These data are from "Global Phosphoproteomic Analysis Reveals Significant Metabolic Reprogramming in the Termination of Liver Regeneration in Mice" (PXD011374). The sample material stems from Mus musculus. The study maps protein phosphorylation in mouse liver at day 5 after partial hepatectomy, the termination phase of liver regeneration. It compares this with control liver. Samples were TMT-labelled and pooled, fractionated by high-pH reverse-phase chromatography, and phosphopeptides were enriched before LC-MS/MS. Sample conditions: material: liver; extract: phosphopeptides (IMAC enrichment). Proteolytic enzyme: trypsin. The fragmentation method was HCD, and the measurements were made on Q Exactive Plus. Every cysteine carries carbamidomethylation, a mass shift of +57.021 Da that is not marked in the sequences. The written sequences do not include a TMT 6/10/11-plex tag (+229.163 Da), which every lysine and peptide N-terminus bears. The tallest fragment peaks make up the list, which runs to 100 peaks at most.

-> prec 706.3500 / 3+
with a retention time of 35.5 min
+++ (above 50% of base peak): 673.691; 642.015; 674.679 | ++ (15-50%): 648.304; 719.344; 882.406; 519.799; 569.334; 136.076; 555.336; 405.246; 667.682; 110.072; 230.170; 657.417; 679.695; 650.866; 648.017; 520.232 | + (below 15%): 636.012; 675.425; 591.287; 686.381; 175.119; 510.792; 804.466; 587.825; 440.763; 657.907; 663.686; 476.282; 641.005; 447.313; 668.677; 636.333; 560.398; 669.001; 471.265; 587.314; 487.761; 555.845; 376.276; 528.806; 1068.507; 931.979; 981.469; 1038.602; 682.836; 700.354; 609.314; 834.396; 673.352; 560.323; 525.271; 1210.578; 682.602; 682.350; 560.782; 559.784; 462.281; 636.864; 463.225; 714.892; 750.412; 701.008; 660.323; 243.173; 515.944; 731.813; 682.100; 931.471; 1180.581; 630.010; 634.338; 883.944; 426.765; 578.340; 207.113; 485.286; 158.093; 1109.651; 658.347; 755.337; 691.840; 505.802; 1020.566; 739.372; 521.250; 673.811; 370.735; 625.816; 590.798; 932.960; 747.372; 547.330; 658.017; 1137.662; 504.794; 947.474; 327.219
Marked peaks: 175.119 -> y1+ +R, 463.225 -> y5+, 591.287 -> y7+ +AG, 648.304 -> y8+ +G, 719.344 -> y9+ +A, 882.406 -> y10+ +Y, 981.469 -> y11+ +V, 1068.507 -> y12+ +S, 1210.578 -> y14+ +AA, 243.173 -> b2++ +VR, 327.219 -> b4++ +PA, 370.735 -> b5++ +S, 525.271 -> b8++ +S[Phospho]AA, 158.093 -> y1-NH3+, 405.246 -> b6-H3PO4++, 440.763 -> b7-H3PO4++, 476.282 -> b8-H3PO4++, 519.799 -> b9-H3PO4++, 559.784 -> b9-H2O++, 1137.662 -> b10-H3PO4+, 569.334 -> b10-H3PO4++, 609.314 -> b10-H2O++, 650.866 -> b11-H3PO4++, 686.381 -> b12-H3PO4++, 714.892 -> b13-H3PO4++, 750.412 -> b14-H3PO4++, 673.691 -> p-H3PO4+++, 136.076 -> imm(Y), 230.170 -> whole tag
Interpretation: VRPASS[Phospho]AASVYAGAGGSGSR
Probability correct: 90%
Alternative assignments: VRPAS[Phospho]SAASVYAGAGGSGSR (10%)
The doubt is over which residue is modified.
Mods: phosphorylation on S6 | Chemical formula: C82[13C]4H143N27[15N]O32P | Mass error: +0.8 ppm | Intensity explained: 44% | Cleavages seen: 12 of 19 | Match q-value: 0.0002 | Source protein: Keratin, type I cytoskeletal 18 (Krt18, P05784) | Observed mass: 2116.028 Da